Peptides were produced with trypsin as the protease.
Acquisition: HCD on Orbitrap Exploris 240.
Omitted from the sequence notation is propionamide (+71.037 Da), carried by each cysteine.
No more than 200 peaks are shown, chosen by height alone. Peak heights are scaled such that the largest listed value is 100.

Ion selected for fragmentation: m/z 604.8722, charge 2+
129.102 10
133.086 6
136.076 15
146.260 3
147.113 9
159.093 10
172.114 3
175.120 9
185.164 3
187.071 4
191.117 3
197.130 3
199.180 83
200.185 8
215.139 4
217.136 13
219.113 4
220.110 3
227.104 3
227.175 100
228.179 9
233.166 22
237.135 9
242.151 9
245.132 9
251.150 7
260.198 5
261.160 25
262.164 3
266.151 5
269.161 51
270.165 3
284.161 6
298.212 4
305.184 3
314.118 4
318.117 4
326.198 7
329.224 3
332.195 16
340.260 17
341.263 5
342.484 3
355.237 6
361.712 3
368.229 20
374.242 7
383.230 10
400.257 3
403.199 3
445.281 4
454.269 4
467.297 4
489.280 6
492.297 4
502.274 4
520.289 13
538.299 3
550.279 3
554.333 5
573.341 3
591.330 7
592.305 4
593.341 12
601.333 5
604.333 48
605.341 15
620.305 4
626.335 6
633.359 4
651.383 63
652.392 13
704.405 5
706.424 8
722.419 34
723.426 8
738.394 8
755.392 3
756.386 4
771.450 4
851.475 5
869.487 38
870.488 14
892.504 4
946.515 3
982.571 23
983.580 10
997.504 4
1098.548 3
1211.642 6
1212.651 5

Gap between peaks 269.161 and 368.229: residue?
Subtraction gives 99.068, which matches the residue mass of valine (V) (99.068).

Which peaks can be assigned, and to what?
191.117,internal-FA-CO
199.180,a2
200.185,a2 13C
219.113,internal-FA
227.175,b2
228.179,b2 13C
233.166,internal-LF-CO
237.135,internal-VH
251.150,y2-H2O
261.160,internal-LF
262.164,internal-LF 13C
266.151,internal-PSV-H2O
269.161,y2
270.165,y2 13C
284.161,internal-PSV
326.198,y6++
332.195,internal-LFA
340.260,b3
341.263,b3 13C
361.712,y7++
368.229,y3
374.242,internal-LLF
383.230,internal-PSVV
403.199,internal-FAPS
445.281,internal-LLFA
467.297,y4
520.289,internal-PSVVH
554.333,y5
651.383,y6
652.392,y6 13C
704.405,y7-H2O
722.419,y7
723.426,y7 13C
851.475,y8-H2O
869.487,y8
870.488,y8 13C
982.571,y9
983.580,y9 13C

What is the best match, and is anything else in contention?
#1 LLLFAPSVVHL [secure]

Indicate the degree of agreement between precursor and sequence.
Since the calculated m/z is 604.8737, the error works out to -2.5 ppm.

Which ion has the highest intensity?
The ion at m/z 227.175 is b2, corresponding to the first 2 residues (LL), charge 1+.

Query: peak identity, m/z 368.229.
Assignment for m/z 368.229: y3, i.e. the last 3 residues (VHL), charge 1+.

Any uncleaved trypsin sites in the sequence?
No missed sites.